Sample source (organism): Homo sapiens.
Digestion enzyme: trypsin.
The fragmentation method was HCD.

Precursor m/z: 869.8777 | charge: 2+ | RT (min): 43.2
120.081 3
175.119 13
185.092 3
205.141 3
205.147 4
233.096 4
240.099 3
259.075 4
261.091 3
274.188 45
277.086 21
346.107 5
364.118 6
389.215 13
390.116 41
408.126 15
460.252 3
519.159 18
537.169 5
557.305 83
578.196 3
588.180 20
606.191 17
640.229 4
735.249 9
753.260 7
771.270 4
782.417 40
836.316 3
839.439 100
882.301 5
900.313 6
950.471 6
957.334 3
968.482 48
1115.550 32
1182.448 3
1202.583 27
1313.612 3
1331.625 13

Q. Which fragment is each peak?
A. {"y1 +R": 175.119, "y2 +V": 274.188, "y3 +D": 389.215, "y4 +A": 460.252, "y5 +P": 557.305, "y7 +PQ": 782.417, "y8 +G": 839.439, "y9 +E": 968.482, "y10 +F": 1115.550, "y11 +S": 1202.583, "y12 +E": 1331.625, "b2 +EM(+15.99)": 277.086, "b3 +M": 408.126, "b4 +E": 537.169, "b6 +SF": 771.270, "b7 +E": 900.313, "b8 +G": 957.334, "b10 +PQ": 1182.448, "y9-H2O": 950.471, "y12-H2O": 1313.612, "b2-H2O": 259.075, "b3-H2O": 390.116, "b4-H2O": 519.159, "b5-H2O": 606.191, "b6-H2O": 753.260, "b7-CH4SO": 836.316, "b7-H2O": 882.301, "int ME-CO": 233.096, "int ME": 261.091, "F immonium": 120.081}

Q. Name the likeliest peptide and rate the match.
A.
1. EM(+15.99)MESFEGPQPADVR, 85%
2. EMM(+15.99)ESFEGPQPADVR, 15%
The peaks do not settle the modification site.